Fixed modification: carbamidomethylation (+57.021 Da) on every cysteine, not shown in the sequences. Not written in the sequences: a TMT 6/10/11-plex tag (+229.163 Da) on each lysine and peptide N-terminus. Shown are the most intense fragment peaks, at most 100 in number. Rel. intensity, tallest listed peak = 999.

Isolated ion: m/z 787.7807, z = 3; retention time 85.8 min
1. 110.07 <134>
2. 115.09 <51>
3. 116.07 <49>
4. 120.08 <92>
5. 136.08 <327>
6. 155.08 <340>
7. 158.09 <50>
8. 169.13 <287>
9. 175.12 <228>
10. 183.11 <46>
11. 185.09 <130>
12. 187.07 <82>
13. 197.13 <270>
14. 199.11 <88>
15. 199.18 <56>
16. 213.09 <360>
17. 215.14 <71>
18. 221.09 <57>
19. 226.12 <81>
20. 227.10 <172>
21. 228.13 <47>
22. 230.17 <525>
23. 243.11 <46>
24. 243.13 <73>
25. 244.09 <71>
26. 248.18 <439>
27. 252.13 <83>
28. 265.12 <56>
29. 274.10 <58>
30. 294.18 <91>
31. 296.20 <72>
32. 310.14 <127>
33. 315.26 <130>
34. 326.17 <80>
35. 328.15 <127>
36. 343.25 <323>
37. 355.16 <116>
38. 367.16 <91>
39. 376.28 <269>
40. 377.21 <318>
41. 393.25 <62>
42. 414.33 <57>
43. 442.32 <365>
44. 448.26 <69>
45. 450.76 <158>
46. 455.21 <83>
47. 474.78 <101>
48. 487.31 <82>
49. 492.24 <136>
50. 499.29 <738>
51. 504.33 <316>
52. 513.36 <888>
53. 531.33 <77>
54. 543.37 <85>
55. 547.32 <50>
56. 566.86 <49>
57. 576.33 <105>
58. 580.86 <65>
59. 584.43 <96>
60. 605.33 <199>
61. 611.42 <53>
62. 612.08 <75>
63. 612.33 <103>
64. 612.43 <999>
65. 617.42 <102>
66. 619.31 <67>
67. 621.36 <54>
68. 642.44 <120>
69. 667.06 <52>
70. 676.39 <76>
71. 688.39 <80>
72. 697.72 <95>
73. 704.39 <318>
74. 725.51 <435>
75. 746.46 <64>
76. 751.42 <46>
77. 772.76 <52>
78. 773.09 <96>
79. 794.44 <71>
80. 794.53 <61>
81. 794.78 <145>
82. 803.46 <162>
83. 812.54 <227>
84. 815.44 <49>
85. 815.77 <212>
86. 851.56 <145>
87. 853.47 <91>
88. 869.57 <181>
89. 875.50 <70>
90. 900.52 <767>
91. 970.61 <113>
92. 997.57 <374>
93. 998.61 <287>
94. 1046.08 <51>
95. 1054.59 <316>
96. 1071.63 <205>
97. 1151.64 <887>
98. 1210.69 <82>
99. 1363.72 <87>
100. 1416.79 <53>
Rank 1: LVAVLSGEPDPGPPVVIDTTR [0.99]
PTMs: only the fixed ones
Intensity explained: 70%
Cleavages seen: 18 of 20
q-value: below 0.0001
Annotation:
  155.08 int(PG)
  158.09 y1-NH3
  169.13 int(PV-CO)
  175.12 y1
  185.09 int(PD-CO)
  187.07 int(GE)
  197.13 int(PV)
  199.11 int(EP-CO)
  213.09 int(PD)
  227.10 int(EP)
  230.17 whole tag
  252.13 int(PGP)
  274.10 int(SGE)
  294.18 int(PPV)
  296.20 int(PVV)
  310.14 int(PDP)
  315.26 a1
  343.25 b1
  367.16 int(PDPG)
  377.21 y3
  393.25 int(PPVV)
  414.33 a2
  442.32 b2
  448.26 int(PGPPV)
  450.76 y8(2+)
  492.24 y4
  499.29 y9(2+)
  513.36 b3
  547.32 int(PGPPVV)
  576.33 y11(2+)
  584.43 a4
  605.33 y5
  612.43 b4
  621.36 int(PPVVID)
  704.39 y6
  725.51 b5
  794.53 b6-H2O
  803.46 y7
  812.54 b6
  851.56 b7-H2O
  869.57 b7
  900.52 y8
  970.61 a8
  997.57 y9
  998.61 b8
  1054.59 y10
  1151.64 y11
  1210.69 b10
  1363.72 y13

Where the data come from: Sample origin: Synechococcus elongatus PCC 7942 = FACHB-805. The sample: strain: PCC 7942; method: TMT labelling, nanoLC-MS/MS Q Exactive HF-X, HCD DDA; mixed conditions: uninduced, 2 h induced, 4 h induced degron system (3 replicates each). The enzyme used for digestion was trypsin.